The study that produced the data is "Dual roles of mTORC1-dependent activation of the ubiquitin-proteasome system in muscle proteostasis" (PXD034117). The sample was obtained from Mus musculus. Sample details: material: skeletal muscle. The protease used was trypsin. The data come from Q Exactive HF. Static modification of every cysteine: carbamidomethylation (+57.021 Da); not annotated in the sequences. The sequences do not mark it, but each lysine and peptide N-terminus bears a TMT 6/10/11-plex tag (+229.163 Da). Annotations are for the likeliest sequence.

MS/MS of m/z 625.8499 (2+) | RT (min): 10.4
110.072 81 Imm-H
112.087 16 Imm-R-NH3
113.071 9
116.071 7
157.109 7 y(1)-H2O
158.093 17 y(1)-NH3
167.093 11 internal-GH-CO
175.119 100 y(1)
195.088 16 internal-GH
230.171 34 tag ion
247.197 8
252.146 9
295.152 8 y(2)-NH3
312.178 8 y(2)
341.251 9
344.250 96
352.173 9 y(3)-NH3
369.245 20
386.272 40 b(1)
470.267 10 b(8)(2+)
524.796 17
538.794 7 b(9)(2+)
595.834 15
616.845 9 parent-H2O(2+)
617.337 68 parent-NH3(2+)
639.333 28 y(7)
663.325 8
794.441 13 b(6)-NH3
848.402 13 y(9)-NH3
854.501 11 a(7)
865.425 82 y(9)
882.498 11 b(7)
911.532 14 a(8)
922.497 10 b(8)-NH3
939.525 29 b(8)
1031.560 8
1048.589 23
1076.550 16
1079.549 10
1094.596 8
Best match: RPEAGAAGHR (0.99)
Mods: only the fixed ones | Formula: C49[13C]4H88N19[15N]O15 | Monoisotopic mass: 1249.6843 Da | Mass error: +0.8 ppm | Bond coverage: 5 of 9 | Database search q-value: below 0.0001 | Source protein: Papilin (Papln, Q9EPX2) | Protein's organism: Mus musculus | Observed mass: 1249.685 Da | Residues whose order the peaks leave open: P2-E3, A4-A7